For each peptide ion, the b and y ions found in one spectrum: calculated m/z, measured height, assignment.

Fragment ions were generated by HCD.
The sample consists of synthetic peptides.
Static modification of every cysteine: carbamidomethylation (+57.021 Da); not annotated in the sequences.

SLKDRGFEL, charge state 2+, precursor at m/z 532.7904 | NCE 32
(132.102,130) y1
(201.123,150) b2
(261.145,20) y2
(402.722,30) b7++
(432.732,290) y7++
(444.245,60) b4
(467.243,190) b8++
(489.274,110) y8++
(600.346,30) b5
(621.336,110) y5
(657.368,30) b6
(736.362,490) y6
(804.436,130) b7
(864.457,999) y7
(933.479,150) b8

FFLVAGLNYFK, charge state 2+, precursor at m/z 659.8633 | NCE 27
(147.113,30) y1
(294.181,40) y2
(295.144,859) b2
(408.228,470) b3
(457.245,40) y3
(507.297,70) b4
(512.795,20) y9++
(571.287,70) y4
(578.334,30) b5
(586.329,10) y10++
(684.372,50) y5
(741.393,480) y6
(812.430,999) y7
(911.499,719) y8
(1024.583,729) y9
(1171.651,50) y10

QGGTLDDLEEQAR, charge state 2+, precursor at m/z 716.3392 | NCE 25
(175.119,100) y1
(186.087,80) b2
(243.109,40) b3
(246.156,140) y2
(344.156,150) b4
(374.215,170) y3
(457.241,50) b5
(503.257,320) y4
(544.765,60) y9++
(572.267,50) b6
(623.799,20) y11++
(632.300,440) y5
(687.294,20) b7
(745.384,310) y6
(800.378,10) b8
(860.411,490) y7
(975.438,999) y8
(1088.522,420) y9
(1189.570,120) y10
(1246.591,180) y11
(1303.612,120) y12

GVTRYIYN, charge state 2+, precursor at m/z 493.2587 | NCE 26
(133.061,350) y1
(157.097,300) b2
(289.158,30) b5++
(296.124,190) y2
(345.700,70) b6++
(414.246,80) b4
(464.748,60) y7++
(577.309,190) b5
(690.393,999) b6
(728.373,40) y5
(829.420,230) y6
(853.457,689) b7

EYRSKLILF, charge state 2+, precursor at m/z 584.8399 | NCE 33
(166.086,490) y1
(279.170,559) y2
(389.216,220) b6++
(445.758,400) b7++
(449.214,60) b3
(502.300,200) b8++
(520.319,50) y8++
(664.341,310) b5
(777.425,879) b6
(890.509,999) b7
(1003.594,70) b8

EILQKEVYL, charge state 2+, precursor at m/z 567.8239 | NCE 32
(132.102,999) y1
(243.134,626) b2
(295.165,959) y2
(356.218,71) b3
(446.761,61) y7++
(484.277,101) b4
(502.277,61) b8++
(612.372,141) b5
(651.371,504) y5
(741.414,494) b6
(779.430,313) y6
(840.483,565) b7
(892.514,474) y7
(1003.546,111) b8